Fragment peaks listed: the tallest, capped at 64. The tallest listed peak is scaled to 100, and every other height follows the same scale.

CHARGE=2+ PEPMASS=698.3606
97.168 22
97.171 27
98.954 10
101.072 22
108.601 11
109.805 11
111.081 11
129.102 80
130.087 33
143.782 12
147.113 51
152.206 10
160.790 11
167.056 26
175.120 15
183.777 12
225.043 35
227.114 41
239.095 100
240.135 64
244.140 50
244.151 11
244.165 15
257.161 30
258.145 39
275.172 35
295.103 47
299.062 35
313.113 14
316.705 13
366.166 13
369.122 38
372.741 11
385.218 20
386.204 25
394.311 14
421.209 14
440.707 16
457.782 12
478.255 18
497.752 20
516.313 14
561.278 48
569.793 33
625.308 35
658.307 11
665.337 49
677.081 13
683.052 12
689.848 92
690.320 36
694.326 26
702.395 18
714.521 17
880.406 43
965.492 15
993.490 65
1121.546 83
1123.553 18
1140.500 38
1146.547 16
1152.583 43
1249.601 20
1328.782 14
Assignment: SRPHSEWLQQK, probability 99%
Modified residues: none; Cleavages seen: 7 of 10; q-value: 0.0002; Protein match: Glutamate synthase [NADH] (Glts, M9NFH8); Organism: Drosophila melanogaster; Order not fixed by the main ion series: S1-R2, P3-H4, S5-E6
Explained peaks:
101.07  imm. Q
129.10  y1-H2O
130.09  y1-NH3
147.11  y1
227.11  b2-NH3
244.14  b2
257.16  y2-H2O
258.15  y2-NH3
275.17  y2
385.22  y3-H2O
386.20  y3-NH3
440.71  b7^2
478.26  b4
516.31  y4
561.28  b9^2
625.31  b10^2
689.85  prec-NH3^2
694.33  b6
702.40  y5
880.41  b7
965.49  a8
993.49  b8
1121.55  b9
1152.58  y9
1249.60  b10

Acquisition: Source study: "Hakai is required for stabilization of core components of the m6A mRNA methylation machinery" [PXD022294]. The sample was taken from Drosophila melanogaster. The sample: strain: S2R+; material: cells; genotype: control knockdown (lacZ dsRNA). Protein cleavage by trypsin. Spectra were recorded on Q Exactive Plus using HCD fragmentation.